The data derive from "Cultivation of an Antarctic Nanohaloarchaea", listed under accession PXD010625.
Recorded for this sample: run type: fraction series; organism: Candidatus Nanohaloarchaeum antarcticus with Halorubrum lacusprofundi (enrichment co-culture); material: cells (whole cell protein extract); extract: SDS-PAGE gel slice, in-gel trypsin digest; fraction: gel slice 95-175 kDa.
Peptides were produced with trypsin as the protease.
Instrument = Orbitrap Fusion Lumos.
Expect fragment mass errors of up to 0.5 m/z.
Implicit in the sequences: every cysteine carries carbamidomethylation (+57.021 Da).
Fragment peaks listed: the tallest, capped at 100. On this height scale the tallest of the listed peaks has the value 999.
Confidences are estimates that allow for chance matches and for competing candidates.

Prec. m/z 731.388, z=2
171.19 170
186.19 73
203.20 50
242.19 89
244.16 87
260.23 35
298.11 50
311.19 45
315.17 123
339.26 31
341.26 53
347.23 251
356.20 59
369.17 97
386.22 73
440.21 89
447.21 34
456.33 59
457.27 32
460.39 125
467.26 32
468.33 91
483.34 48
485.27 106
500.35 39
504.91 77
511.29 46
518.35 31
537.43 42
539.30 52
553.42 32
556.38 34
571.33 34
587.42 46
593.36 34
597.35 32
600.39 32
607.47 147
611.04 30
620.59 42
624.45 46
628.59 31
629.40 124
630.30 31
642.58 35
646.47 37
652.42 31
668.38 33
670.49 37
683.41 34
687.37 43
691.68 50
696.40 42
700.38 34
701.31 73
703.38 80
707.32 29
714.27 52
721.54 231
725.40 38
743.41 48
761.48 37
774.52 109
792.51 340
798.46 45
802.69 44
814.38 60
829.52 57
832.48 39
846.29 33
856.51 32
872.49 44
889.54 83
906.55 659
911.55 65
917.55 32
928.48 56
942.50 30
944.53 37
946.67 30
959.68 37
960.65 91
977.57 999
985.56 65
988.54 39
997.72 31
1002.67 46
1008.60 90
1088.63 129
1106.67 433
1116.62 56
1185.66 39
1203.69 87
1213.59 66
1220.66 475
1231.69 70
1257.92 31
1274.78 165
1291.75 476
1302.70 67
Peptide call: AVANEANANFISIK, 99%
Chemical formula: C64H104N18O21
Calculated mass: 1460.7623 Da
Share of listed intensity explained: 62%
Backbone bonds with an ion: 11 of 13
Observed mass: 1460.761 Da
Fragment annotation: {"y9": 977.57, "y8": 906.55, "y12": 1291.75, "y11": 1220.66, "y10": 1106.67, "y7": 792.51, "y3": 347.23, "y6": 721.54, "b2": 171.19, "y12-NH3": 1274.78, "y5": 607.47, "y10-H2O": 1088.63, "y4": 460.39, "y7-H2O": 774.52, "b5": 485.27, "b5-NH3": 468.33, "y9-NH3": 960.65, "b3": 242.19, "y11-NH3": 1203.69, "y8-NH3": 889.54, "b10-NH3": 985.56, "b4": 356.20, "b6-NH3": 539.30, "b12-NH3": 1185.66, "b7": 670.49, "y2": 260.23, "b6": 556.38, "b5-H2O": 467.26, "b7-H2O": 652.42, "b4-NH3": 339.26}